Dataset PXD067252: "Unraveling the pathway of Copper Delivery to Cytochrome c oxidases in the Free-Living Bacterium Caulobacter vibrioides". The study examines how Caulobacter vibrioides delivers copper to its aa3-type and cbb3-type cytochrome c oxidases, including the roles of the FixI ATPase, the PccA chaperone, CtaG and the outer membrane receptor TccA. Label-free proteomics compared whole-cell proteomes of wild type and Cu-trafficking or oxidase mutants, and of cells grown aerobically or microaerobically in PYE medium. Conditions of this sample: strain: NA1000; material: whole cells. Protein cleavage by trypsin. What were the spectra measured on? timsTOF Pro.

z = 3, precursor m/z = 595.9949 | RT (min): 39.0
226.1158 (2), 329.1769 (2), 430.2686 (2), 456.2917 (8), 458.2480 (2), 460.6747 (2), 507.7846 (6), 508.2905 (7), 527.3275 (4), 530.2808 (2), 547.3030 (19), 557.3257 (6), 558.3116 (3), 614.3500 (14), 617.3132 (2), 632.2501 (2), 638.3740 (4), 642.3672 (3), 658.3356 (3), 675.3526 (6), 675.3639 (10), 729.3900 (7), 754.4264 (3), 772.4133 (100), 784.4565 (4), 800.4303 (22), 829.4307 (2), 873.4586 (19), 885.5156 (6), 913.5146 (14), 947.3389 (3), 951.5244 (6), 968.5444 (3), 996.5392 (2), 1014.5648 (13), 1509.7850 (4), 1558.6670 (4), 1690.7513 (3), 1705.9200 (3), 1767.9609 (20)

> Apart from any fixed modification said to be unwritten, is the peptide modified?
No modification to report.

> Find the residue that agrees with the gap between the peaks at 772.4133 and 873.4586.
Spacing 101.0453 -> threonine (T), residue mass 101.0477.

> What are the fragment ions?
| m/z | ion |
|---|---|
| 547.3030 | y5 |
| 675.3639 | y6 |
| 772.4133 | y7 |
| 873.4586 | y8 |
| 557.3257 | b5 |
| 614.3500 | b6 |
| 800.4303 | b7 |
| 913.5146 | b8 |
| 1014.5648 | b9 |
| 507.7846 | b9 2+ |
| 530.2808 | y5-NH3 |
| 658.3356 | y6-NH3 |
| 968.5444 | y9-H2O |
| 885.5156 | a8 |
| 508.2905 | b9 2+ M+1 |

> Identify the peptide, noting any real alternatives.
KETVVGWLTPQAGMIR 0.99

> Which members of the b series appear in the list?
b5, b6, b7, b8 and b9.

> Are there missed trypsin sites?
missed=1; after K1.

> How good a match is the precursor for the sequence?
The calculated m/z comes out at 595.9942, for an error of +1.2 ppm.